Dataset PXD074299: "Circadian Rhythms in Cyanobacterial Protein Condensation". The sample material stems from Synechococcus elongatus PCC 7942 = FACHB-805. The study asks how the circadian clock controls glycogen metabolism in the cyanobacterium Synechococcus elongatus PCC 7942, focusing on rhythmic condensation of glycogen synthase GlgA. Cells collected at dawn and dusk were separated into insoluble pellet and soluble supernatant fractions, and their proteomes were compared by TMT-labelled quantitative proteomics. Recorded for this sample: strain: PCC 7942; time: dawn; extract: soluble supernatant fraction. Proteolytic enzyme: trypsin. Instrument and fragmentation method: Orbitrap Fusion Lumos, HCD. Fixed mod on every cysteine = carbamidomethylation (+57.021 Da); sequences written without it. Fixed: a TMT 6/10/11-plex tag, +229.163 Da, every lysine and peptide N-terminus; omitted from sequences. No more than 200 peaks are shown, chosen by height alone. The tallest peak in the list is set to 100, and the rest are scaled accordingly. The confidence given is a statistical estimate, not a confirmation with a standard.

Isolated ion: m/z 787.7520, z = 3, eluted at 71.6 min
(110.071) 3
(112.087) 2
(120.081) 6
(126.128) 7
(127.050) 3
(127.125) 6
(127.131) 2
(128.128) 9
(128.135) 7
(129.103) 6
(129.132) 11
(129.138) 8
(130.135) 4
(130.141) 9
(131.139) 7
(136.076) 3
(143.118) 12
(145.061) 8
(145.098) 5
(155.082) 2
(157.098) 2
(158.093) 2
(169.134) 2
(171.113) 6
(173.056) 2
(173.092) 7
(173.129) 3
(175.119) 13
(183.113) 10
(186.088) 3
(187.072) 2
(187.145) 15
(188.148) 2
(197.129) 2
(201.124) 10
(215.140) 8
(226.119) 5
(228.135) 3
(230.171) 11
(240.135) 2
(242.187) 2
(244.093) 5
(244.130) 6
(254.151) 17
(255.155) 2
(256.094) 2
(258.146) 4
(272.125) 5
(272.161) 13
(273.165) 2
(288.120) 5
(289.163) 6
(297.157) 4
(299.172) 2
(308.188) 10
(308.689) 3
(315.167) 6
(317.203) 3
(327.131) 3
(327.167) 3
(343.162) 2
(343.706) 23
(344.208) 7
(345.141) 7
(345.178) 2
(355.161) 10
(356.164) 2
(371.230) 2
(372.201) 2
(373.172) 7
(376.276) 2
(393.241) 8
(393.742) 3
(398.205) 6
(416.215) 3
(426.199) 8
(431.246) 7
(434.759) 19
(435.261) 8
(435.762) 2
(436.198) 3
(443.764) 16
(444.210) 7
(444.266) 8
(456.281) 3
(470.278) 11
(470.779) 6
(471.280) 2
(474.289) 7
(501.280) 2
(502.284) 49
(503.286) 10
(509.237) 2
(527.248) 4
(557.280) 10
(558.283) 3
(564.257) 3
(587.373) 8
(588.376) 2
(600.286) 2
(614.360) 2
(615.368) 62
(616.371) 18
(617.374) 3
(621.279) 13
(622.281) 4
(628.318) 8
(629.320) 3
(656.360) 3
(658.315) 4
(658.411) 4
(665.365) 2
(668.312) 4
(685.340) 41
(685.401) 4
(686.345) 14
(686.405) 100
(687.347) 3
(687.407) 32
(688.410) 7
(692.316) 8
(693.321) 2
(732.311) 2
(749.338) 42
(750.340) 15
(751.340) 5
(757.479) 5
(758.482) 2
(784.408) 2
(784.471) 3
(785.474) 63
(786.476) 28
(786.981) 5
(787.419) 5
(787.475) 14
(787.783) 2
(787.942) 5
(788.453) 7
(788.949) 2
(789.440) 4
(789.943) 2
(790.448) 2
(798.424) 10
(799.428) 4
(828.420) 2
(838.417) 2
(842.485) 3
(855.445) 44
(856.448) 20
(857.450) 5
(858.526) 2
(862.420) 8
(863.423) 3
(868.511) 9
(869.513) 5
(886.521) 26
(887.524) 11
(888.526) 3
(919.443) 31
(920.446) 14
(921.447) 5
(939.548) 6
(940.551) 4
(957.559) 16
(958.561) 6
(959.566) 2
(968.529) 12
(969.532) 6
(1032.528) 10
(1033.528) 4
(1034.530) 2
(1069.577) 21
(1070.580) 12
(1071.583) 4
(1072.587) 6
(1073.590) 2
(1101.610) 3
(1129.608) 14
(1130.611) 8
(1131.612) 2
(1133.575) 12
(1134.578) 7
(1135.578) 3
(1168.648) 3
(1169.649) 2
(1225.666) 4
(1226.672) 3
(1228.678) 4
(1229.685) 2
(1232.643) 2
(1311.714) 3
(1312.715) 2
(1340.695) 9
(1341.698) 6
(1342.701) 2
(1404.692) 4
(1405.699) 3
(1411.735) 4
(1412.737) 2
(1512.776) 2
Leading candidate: SNAIAVTAN(deam)GVTLGIGAGQM(ox)NR [confident]
Calculated mass: 2360.2321 Da | Explained intensity: 82% | Bonds covered: 21 of 21 | Observed mass: 2360.234 Da | Order not shown by the fragments: none
Explained peaks: 175.119 -> y_1 | 289.163 -> y_2 | 436.198 -> y_3 | 564.257 -> y_4 | 621.279 -> y_5 | 692.316 -> y_6 | 749.338 -> y_7 | 862.420 -> y_8 | 919.443 -> y_9 | 1032.528 -> y_10 | 1133.575 -> y_11 | 1232.643 -> y_12 | 1404.692 -> y_14 | 317.203 -> b_1 | 431.246 -> b_2 | 502.284 -> b_3 | 615.368 -> b_4 | 686.405 -> b_5 | 785.474 -> b_6 | 886.521 -> b_7 | 957.559 -> b_8 | 1072.587 -> b_9 | 1129.608 -> b_10 | 1228.678 -> b_11 | 158.093 -> y_1-NH3 | 372.201 -> y_3-CH4SO | 557.280 -> y_5-CH4SO | 628.318 -> y_6-CH4SO | 685.340 -> y_7-CH4SO | 732.311 -> y_7-NH3 | 798.424 -> y_8-CH4SO | 855.445 -> y_9-CH4SO | 968.529 -> y_10-CH4SO | 1069.577 -> y_11-CH4SO | 1168.648 -> y_12-CH4SO | 1225.666 -> y_13-CH4SO | 1340.695 -> y_14-CH4SO | 1411.735 -> y_15-CH4SO | 1512.776 -> y_16-CH4SO | 868.511 -> b_7-H2O | 939.548 -> b_8-H2O | 1311.714 -> b_12-H2O | 474.289 -> a_3 | 587.373 -> a_4 | 658.411 -> a_5 | 757.479 -> a_6 | 858.526 -> a_7 | 1101.610 -> a_10 | 129.103 -> int(GV-CO) | 143.118 -> int(AV-CO) | 145.061 -> int(N(deam)G-CO) | 145.098 -> int(TA-CO) | 155.082 -> int(TA-H2O) | 157.098 -> int(GV) | 171.113 -> int(AV) | 173.056 -> int(N(deam)G) | 173.092 -> int(TA) | 173.129 -> int(VT-CO) | 183.113 -> int(VT-H2O) | 186.088 -> int(NA) | 187.072 -> int(AN(deam)) | 187.145 -> int(TL-CO) | 197.129 -> int(TL-H2O) | 201.124 -> int(VT) | 215.140 -> int(TL) | 228.135 -> int(GIG) | 240.135 -> int(GVT-H2O) | 244.093 -> int(AN(deam)G) | 254.151 -> int(AVT-H2O) | 258.146 -> int(GVT) | 272.125 -> int(N(deam)GV) | 272.161 -> int(AVT) | 288.120 -> int(TAN(deam)) | 299.172 -> int(NAI) | 343.162 -> int(AN(deam)GV) | 345.141 -> int(TAN(deam)G) | 371.230 -> int(GVTL) | 373.172 -> int(N(deam)GVT) | 112.087 -> imm(R-NH3) | 230.171 -> tag ion | 126.128 -> reporter | 127.125 -> reporter | 127.131 -> reporter | 128.128 -> reporter | 128.135 -> reporter | 129.132 -> reporter | 129.138 -> reporter | 130.135 -> reporter | 130.141 -> reporter | 131.139 -> reporter | 188.148 -> int(TL-CO) iso1 | 255.155 -> int(AVT-H2O) iso1 | 273.165 -> int(AVT) iso1 | 503.286 -> b_3 iso1 | 558.283 -> y_5-CH4SO iso1 | 588.376 -> a_4 iso1 | 616.371 -> b_4 iso1 | 617.374 -> b_4 iso2 | 622.281 -> y_5 iso1 | 629.320 -> y_6-CH4SO iso1 | 686.345 -> y_7-CH4SO iso1 | 687.347 -> y_7-CH4SO iso2 | 687.407 -> b_5 iso1 | 688.410 -> b_5 iso2 | 693.321 -> y_6 iso1 | 750.340 -> y_7 iso1 | 751.340 -> y_7 iso2 | 758.482 -> a_6 iso1 | 786.476 -> b_6 iso1 | 787.475 -> b_6 iso2 | 799.428 -> y_8-CH4SO iso1 | 856.448 -> y_9-CH4SO iso1 | 857.450 -> y_9-CH4SO iso2 | 863.423 -> y_8 iso1 | 869.513 -> b_7-H2O iso1 | 887.524 -> b_7 iso1 | 888.526 -> b_7 iso2 | 920.446 -> y_9 iso1 | 921.447 -> y_9 iso2 | 940.551 -> b_8-H2O iso1 | 958.561 -> b_8 iso1 | 959.566 -> b_8 iso2 | 969.532 -> y_10-CH4SO iso1 | 1033.528 -> y_10 iso1 | 1034.530 -> y_10 iso2 | 1070.580 -> y_11-CH4SO iso1 | 1071.583 -> y_11-CH4SO iso2 | 1073.590 -> b_9 iso1 | 1130.611 -> b_10 iso1 | 1131.612 -> b_10 iso2 | 1134.578 -> y_11 iso1 | 1135.578 -> y_11 iso2 | 1169.649 -> y_12-CH4SO iso1 | 1226.672 -> y_13-CH4SO iso1 | 1229.685 -> b_11 iso1 | 1312.715 -> b_12-H2O iso1 | 1341.698 -> y_14-CH4SO iso1 | 1342.701 -> y_14-CH4SO iso2 | 1405.699 -> y_14 iso1 | 1412.737 -> y_15-CH4SO iso1